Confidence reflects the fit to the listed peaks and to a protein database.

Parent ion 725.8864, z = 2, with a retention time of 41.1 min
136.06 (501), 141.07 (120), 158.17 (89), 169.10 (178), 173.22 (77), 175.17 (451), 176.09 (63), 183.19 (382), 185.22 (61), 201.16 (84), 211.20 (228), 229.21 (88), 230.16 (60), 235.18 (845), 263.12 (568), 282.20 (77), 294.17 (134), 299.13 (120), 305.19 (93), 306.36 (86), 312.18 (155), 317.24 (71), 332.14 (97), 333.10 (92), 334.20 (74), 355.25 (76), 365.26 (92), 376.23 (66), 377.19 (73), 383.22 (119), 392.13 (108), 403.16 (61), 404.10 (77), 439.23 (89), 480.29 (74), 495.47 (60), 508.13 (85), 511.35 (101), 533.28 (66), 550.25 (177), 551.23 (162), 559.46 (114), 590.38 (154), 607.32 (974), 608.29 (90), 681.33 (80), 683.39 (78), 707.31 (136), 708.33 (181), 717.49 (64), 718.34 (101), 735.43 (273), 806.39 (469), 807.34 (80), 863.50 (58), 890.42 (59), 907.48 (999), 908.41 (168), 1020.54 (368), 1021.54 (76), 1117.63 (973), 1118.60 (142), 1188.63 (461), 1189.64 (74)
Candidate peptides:
- YVAPLTAQPATYR, probability 99%
Formula: C67H103N17O19
Calculated monoisotopic mass: 1449.7616 Da
Precursor mass error: -2.3 ppm
Backbone bonds with an ion: 9 of 12
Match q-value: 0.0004
Protein match: RNA-binding protein 14 (RBM14, Q96PK6)
Residues: 226-238
Order not fixed by the main ion series: Y1-V2, P9-A10, T11-Y12
Peak identities: 175.17 (y1), 439.23 (y3), 607.32 (y5), 735.43 (y6), 806.39 (y7), 907.48 (y8), 1020.54 (y9), 1117.63 (y10), 559.46 (y10++), 1188.63 (y11), 263.12 (b2), 334.20 (b3), 158.17 (y1-NH3), 590.38 (y5-NH3), 718.34 (y6-NH3), 890.42 (y8-NH3), 550.25 (y10-H2O++), 235.18 (a2), 403.16 (a4), 608.29 (y5 iso1), 807.34 (y7 iso1), 908.41 (y8 iso1), 1021.54 (y9 iso1), 1118.60 (y10 iso1), 1189.64 (y11 iso1)

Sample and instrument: Taxon: Homo sapiens. Experimental condition: run type: fraction series; strain: HCCLM3; material: cultured cells; health: hepatocellular carcinoma; medium: DMEM with 10% fetal bovine serum; extract: whole-cell lysate tryptic peptides, high-pH reversed-phase fractionated; fraction: 5. Digestion was done with trypsin. Peptides were fragmented with HCD and the spectra were recorded on Q Exactive HF. Expect fragment mass errors of up to 0.5 m/z.